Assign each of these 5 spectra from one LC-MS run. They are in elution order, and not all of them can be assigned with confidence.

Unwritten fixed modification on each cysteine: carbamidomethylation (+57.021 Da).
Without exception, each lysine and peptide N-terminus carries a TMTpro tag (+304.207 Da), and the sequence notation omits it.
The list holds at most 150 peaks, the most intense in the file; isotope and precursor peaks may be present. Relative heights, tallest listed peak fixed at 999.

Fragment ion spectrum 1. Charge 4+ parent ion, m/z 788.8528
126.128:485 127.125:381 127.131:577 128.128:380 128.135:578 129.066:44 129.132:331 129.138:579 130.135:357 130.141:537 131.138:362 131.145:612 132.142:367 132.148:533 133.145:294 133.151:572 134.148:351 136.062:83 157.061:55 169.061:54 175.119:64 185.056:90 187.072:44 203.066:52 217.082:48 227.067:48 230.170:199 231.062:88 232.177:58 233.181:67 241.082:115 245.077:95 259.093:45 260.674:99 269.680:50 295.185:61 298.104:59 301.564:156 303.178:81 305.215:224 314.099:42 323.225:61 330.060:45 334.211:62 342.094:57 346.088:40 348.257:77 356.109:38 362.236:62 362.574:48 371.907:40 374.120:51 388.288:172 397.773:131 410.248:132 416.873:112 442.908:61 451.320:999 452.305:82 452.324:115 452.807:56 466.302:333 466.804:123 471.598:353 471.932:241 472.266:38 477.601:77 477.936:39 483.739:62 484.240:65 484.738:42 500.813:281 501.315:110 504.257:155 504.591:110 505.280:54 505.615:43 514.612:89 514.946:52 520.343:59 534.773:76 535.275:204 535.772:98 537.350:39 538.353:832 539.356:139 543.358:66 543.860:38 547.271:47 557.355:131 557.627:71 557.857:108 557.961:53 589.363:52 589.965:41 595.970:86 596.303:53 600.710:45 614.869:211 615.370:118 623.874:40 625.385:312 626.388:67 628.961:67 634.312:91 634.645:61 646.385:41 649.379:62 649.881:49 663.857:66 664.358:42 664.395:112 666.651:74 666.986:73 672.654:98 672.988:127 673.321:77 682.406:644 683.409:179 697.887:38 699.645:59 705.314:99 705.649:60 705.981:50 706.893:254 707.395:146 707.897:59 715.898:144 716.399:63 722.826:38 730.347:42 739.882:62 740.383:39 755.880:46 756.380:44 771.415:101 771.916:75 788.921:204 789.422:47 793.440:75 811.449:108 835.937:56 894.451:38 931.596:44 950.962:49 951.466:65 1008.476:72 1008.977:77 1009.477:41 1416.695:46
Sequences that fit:
- GKHS[Phospho]LDS[Phospho]DEEDDDEEGSSK picked at isotope +1 (prob. 0.99)
Fragment assignments: 126.128 = tag reporter, 127.125 = tag reporter, 127.131 = tag reporter, 128.128 = tag reporter, 128.135 = tag reporter, 129.132 = tag reporter, 129.138 = tag reporter, 130.135 = tag reporter, 130.141 = tag reporter, 131.138 = tag reporter, 131.145 = tag reporter, 132.142 = tag reporter, 132.148 = tag reporter, 133.145 = tag reporter, 133.151 = tag reporter, 134.148 = tag reporter, 169.061 = int(EG-18), 187.072 = int(EG), 203.066 = int(DD-28), 217.082 = int(DE-28), 227.067 = int(DE-18), 231.062 = int(DD), 241.082 = int(EE-18), 245.077 = int(DE), 259.093 = int(EE), 260.674 = y2-18^2, 269.680 = y2^2, 305.215 = cleaved tag, 346.088 = int(DDD), 356.109 = int(DEE-18), 362.236 = b1, 374.120 = int(DEE), 397.773 = b2^2, 442.908 = b6^3, 451.320 = y1, 452.324 = y1 13C, 466.302 = b3^2, 466.804 = b3^2 13C, 500.813 = b4-98^2, 501.315 = b4-98^2 13C, 520.343 = y2-18, 538.353 = y2, 539.356 = y2 13C, 557.355 = b5-98^2, 557.857 = b5-98^2 13C, 614.869 = b6-98^2, 615.370 = b6-98^2 13C, 625.385 = y3, 626.388 = y3 13C, 663.857 = b6^2, 664.358 = b6^2 13C, 664.395 = y4-18, 682.406 = y4, 683.409 = y4 13C, 755.880 = b8-98^2, 756.380 = b8-98^2 13C, 793.440 = y5-18, 811.449 = y5, 931.596 = b3

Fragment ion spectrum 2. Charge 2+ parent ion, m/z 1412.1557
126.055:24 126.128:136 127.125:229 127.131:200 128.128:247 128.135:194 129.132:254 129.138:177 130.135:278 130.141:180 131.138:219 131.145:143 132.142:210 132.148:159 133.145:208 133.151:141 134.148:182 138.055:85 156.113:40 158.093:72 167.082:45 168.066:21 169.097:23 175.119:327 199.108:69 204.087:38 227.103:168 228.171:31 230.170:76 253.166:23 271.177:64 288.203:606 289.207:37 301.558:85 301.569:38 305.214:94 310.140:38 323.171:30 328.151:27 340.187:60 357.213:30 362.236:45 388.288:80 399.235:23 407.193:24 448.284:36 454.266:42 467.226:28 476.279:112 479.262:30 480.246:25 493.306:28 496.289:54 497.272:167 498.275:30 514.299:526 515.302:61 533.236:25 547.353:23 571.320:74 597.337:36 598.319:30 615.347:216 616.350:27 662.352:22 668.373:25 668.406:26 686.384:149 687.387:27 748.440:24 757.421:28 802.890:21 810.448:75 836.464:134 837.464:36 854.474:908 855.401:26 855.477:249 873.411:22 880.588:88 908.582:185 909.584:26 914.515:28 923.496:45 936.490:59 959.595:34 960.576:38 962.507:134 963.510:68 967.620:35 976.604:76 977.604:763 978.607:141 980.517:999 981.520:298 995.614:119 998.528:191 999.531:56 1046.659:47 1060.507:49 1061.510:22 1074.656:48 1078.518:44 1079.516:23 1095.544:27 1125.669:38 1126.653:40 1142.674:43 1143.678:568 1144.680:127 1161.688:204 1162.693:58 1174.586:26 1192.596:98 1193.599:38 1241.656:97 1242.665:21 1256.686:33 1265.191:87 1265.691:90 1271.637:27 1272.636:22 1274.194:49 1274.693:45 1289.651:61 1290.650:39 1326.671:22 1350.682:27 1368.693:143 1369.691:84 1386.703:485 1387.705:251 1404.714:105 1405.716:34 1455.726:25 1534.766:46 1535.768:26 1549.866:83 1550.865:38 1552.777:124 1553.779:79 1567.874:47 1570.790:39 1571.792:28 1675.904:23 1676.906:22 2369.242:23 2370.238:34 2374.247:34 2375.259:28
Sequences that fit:
- GNKS[Phospho]PS[Phospho]PPPDGS[Phospho]PAATPEIR (prob. 0.80)
Fragment assignments: 126.128 = tag reporter, 127.125 = tag reporter, 127.131 = tag reporter, 128.128 = tag reporter, 128.135 = tag reporter, 129.132 = tag reporter, 129.138 = tag reporter, 130.135 = tag reporter, 130.141 = tag reporter, 131.138 = tag reporter, 131.145 = tag reporter, 132.142 = tag reporter, 132.148 = tag reporter, 133.145 = tag reporter, 133.151 = tag reporter, 134.148 = tag reporter, 158.093 = y1-17, 169.097 = int(PA), 175.119 = y1, 199.108 = int(TP), 227.103 = int(PE), 271.177 = y2-17, 288.203 = y2, 289.207 = y2 13C, 305.214 = cleaved tag, 310.140 = int(PPD), 328.151 = int(TPE), 340.187 = int(PEI), 362.236 = b1, 399.235 = y3-18, 407.193 = int(PPPD), 448.284 = a2, 476.279 = b2, 496.289 = y4-18, 497.272 = y4-17, 498.275 = y4-17 13C, 514.299 = y4, 515.302 = y4 13C, 547.353 = int(NK), 597.337 = y5-18, 598.319 = y5-17, 615.347 = y5, 616.350 = y5 13C, 668.373 = y6-18, 686.384 = y6, 687.387 = y6 13C, 757.421 = y7, 836.464 = y8-18, 837.464 = y8-18 13C, 854.474 = y8, 855.477 = y8 13C, 873.411 = b10^2, 880.588 = a3, 908.582 = b3, 909.584 = b3 13C, 923.496 = y9-98, 977.604 = b4-98, 978.607 = b4-98 13C, 980.517 = y10-98, 981.520 = y10-98 13C, 1074.656 = b5-98, 1095.544 = y11-98, 1192.596 = y12-98, 1193.599 = y12-98 13C, 1241.656 = b6-98, 1242.665 = b6-98 13C, 1289.651 = y13-98, 1290.650 = y13-98 13C, 1386.703 = y14-98, 1387.705 = y14-98 13C

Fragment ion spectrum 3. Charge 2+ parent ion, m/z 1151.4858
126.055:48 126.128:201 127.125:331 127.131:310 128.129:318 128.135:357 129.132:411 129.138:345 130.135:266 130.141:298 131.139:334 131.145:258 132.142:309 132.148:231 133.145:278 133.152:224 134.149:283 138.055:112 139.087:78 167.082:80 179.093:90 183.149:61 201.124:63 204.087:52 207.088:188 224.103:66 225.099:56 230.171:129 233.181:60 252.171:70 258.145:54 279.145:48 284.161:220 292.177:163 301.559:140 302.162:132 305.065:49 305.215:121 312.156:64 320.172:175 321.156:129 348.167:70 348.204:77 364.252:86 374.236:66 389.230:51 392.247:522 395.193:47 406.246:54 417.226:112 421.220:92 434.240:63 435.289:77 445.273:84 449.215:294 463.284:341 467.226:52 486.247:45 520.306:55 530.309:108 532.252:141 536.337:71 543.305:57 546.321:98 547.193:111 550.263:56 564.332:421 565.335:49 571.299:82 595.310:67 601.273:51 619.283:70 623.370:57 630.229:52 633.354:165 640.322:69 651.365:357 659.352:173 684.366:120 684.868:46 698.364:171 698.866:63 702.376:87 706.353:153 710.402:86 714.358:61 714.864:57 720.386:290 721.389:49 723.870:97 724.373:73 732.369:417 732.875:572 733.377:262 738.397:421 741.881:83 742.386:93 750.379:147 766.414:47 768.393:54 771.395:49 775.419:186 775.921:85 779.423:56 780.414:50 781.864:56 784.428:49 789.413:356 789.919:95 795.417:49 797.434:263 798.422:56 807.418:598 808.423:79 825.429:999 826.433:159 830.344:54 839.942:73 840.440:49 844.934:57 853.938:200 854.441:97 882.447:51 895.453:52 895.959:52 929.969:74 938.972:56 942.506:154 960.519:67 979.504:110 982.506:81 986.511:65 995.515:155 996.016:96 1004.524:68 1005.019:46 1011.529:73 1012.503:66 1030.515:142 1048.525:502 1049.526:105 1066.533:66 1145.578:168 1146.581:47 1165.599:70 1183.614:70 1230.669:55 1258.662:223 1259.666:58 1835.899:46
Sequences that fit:
- SATSSSPGS[Phospho]PIHSLET[Phospho]S[Phospho]L (prob. 0.55)
- SATSSSPGSPIHS[Phospho]LET[Phospho]S[Phospho]L (prob. 0.10)
- SATSSSPGSPLHS[Phospho]LET[Phospho]S[Phospho]L (prob. 0.10)
- SATSSSPGS[Phospho]PIHS[Phospho]LET[Phospho]SL (prob. 0.10)
Fragment assignments for the first candidate: 126.128 = tag reporter, 127.125 = tag reporter, 127.131 = tag reporter, 128.129 = tag reporter, 128.135 = tag reporter, 129.132 = tag reporter, 129.138 = tag reporter, 130.135 = tag reporter, 130.141 = tag reporter, 131.139 = tag reporter, 131.145 = tag reporter, 132.142 = tag reporter, 132.148 = tag reporter, 133.145 = tag reporter, 133.152 = tag reporter, 134.149 = tag reporter, 201.124 = y2-98, 207.088 = int(HS-18), 225.099 = int(HS), 305.215 = cleaved tag, 348.204 = int(PIH), 364.252 = a1, 392.247 = b1, 435.289 = a2, 445.273 = b2-18, 463.284 = b2, 467.226 = int(HSLE), 536.337 = a3, 546.321 = b3-18, 564.332 = b3, 565.335 = b3 13C, 623.370 = a4, 633.354 = b4-18, 651.365 = b4, 698.364 = b12-98^2, 698.866 = b12-98^2 13C, 710.402 = a5, 720.386 = b5-18, 721.389 = b5-18 13C, 738.397 = b5, 741.881 = b13-98^2, 742.386 = b13-98^2 13C, 781.864 = b13-18^2, 797.434 = a6, 798.422 = b14-98^2, 807.418 = b6-18, 808.423 = b6-18 13C, 825.429 = b6, 826.433 = b6 13C, 979.504 = b8, 1048.525 = b9-98, 1049.526 = b9-98 13C, 1145.578 = b10-98, 1146.581 = b10-98 13C, 1258.662 = b11-98, 1259.666 = b11-98 13C

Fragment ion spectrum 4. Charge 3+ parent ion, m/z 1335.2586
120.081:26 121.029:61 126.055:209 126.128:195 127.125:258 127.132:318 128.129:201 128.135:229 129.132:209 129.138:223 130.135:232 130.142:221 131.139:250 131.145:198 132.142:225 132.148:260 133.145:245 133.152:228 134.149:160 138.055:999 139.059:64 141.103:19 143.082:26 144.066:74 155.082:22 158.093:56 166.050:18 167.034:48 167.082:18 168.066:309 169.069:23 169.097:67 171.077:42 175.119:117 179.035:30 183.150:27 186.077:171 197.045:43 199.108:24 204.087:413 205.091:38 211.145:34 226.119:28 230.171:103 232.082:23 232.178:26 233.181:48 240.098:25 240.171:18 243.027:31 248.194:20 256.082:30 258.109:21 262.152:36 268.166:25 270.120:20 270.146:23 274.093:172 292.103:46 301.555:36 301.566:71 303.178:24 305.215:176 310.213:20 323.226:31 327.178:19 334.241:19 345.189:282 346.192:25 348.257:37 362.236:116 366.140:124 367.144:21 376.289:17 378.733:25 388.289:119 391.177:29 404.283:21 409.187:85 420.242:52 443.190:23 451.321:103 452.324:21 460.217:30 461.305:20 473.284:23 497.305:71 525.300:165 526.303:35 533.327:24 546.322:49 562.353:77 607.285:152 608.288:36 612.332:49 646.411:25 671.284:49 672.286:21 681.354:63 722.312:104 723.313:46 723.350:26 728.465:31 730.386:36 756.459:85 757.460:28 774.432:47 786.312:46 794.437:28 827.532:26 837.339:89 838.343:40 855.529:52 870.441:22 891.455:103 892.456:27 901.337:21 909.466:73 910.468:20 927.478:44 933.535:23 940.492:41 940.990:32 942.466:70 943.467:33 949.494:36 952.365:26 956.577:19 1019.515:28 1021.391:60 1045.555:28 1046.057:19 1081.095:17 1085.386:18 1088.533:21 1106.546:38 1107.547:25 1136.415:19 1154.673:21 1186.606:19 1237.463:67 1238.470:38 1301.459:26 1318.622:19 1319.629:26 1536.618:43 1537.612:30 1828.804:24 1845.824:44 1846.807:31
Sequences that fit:
- GYSSLDQS[Phospho]PDEKPLVALDTDS[Phospho]DDDFDM[Oxidation]SR picked at isotope +1 (prob. 0.40)
- GYSSLDQS[Phospho]PDEKPLVALDT[Phospho]DSDDDFDM[Oxidation]SR picked at isotope +1 (prob. 0.40)
- GYSS[Phospho]LDQSPDEKPLVALDTDS[Phospho]DDDFDM[Oxidation]SR picked at isotope +1 (prob. 0.05)
Fragment assignments for the first candidate: 120.081 = imm F, 126.128 = tag reporter, 127.125 = tag reporter, 127.132 = tag reporter, 128.129 = tag reporter, 128.135 = tag reporter, 129.132 = tag reporter, 129.138 = tag reporter, 130.135 = tag reporter, 130.142 = tag reporter, 131.139 = tag reporter, 131.145 = tag reporter, 132.142 = tag reporter, 132.148 = tag reporter, 133.145 = tag reporter, 133.152 = tag reporter, 134.149 = tag reporter, 158.093 = y1-17, 175.119 = y1, 262.152 = y2, 305.215 = cleaved tag, 334.241 = a1, 345.189 = y3-64, 346.192 = y3-64 13C, 362.236 = b1, 391.177 = y3-18, 409.187 = y3, 460.217 = y4-64, 497.305 = a2, 525.300 = b2, 526.303 = b2 13C, 607.285 = y5-64, 608.288 = y5-64 13C, 612.332 = b3, 671.284 = y5, 672.286 = y5 13C, 681.354 = b4-18, 722.312 = y6-64, 723.313 = y6-64 13C, 786.312 = y6, 794.437 = b5-18, 837.339 = y7-64, 838.343 = y7-64 13C, 901.337 = y7, 909.466 = b6-18, 910.468 = b6-18 13C, 927.478 = b6, 949.494 = b12-98^2, 952.365 = y8-64, 1085.386 = y9-98, 1301.459 = y11-98

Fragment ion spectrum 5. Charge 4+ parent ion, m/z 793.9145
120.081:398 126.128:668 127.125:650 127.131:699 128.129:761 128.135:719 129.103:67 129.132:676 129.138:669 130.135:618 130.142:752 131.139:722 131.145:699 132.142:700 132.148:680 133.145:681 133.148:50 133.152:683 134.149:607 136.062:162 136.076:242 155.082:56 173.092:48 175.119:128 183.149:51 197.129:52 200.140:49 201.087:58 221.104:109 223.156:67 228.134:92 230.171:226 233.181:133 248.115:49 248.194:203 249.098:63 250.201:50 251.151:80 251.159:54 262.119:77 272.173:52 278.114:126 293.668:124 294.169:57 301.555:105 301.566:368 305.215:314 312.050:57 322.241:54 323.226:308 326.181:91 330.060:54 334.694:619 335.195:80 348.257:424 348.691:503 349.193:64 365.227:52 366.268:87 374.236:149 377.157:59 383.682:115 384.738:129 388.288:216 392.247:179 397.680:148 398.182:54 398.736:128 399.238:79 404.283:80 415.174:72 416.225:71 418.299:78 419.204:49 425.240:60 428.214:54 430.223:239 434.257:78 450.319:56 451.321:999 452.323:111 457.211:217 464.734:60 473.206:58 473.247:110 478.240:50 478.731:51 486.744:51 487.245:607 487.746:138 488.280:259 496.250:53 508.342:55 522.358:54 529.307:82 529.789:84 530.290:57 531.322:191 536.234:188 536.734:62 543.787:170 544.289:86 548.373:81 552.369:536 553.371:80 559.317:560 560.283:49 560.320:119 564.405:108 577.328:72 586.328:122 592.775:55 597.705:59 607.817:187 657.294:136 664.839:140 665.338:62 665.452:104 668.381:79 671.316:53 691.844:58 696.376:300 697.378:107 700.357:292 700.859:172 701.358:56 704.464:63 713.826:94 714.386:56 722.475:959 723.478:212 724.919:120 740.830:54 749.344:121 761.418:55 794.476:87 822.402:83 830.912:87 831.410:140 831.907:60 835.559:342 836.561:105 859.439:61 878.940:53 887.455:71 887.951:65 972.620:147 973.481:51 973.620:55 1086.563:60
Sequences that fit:
- S[Phospho]NAHYNLQNAFNLAEQHLGLTK picked at isotope +1 (prob. 0.99)
Fragment assignments: 120.081 = imm F, 126.128 = tag reporter, 127.125 = tag reporter, 127.131 = tag reporter, 128.129 = tag reporter, 128.135 = tag reporter, 129.132 = tag reporter, 129.138 = tag reporter, 130.135 = tag reporter, 130.142 = tag reporter, 131.139 = tag reporter, 131.145 = tag reporter, 132.142 = tag reporter, 132.148 = tag reporter, 133.145 = tag reporter, 133.148 = tag reporter, 133.152 = tag reporter, 134.149 = tag reporter, 136.076 = imm Y, 173.092 = int(AE-28), 200.140 = int(NL-28), 201.087 = int(AE), 223.156 = int(HL-28), 228.134 = int(NL), 251.151 = int(HL), 262.119 = int(FN), 278.114 = int(YN), 305.215 = cleaved tag, 348.691 = b4-98^2, 349.193 = b4-98^2 13C, 397.680 = b4^2, 398.182 = b4^2 13C, 415.174 = int(HYN), 428.214 = int(NLAE), 430.223 = b5-98^2, 434.257 = y9^3, 451.321 = y1, 452.323 = y1 13C, 487.245 = b6-98^2, 487.746 = b6-98^2 13C, 488.280 = b2-98, 536.234 = b6^2, 536.734 = b6^2 13C, 543.787 = b7-98^2, 544.289 = b7-98^2 13C, 552.369 = y2, 553.371 = y2 13C, 559.317 = b3-98, 560.320 = b3-98 13C, 592.775 = b7^2, 607.817 = b8-98^2, 657.294 = b3, 664.839 = b9-98^2, 665.338 = b9-98^2 13C, 665.452 = y3, 696.376 = b4-98, 697.378 = b4-98 13C, 700.357 = b10-98^2, 700.859 = b10-98^2 13C, 701.358 = b10-98^2 13C2, 704.464 = y4-18, 713.826 = b9^2, 722.475 = y4, 723.478 = y4 13C, 740.830 = b10-17^2, 749.344 = b10^2, 830.912 = b12-98^2, 831.410 = b12-98^2 13C, 831.907 = b12-98^2 13C2, 835.559 = y5, 836.561 = y5 13C, 859.439 = b5-98, 887.455 = b13-98^2, 887.951 = b13-98^2 13C, 972.620 = y6, 973.481 = b6-98, 973.620 = y6 13C, 1086.563 = b7-98

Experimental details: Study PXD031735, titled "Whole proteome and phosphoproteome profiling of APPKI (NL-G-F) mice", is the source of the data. The sample under study is from Mus musculus. Experimental condition: material: brain. Peptides were produced with trypsin as the protease. Spectra were acquired by HCD fragmentation; the instrument was Q Exactive HF.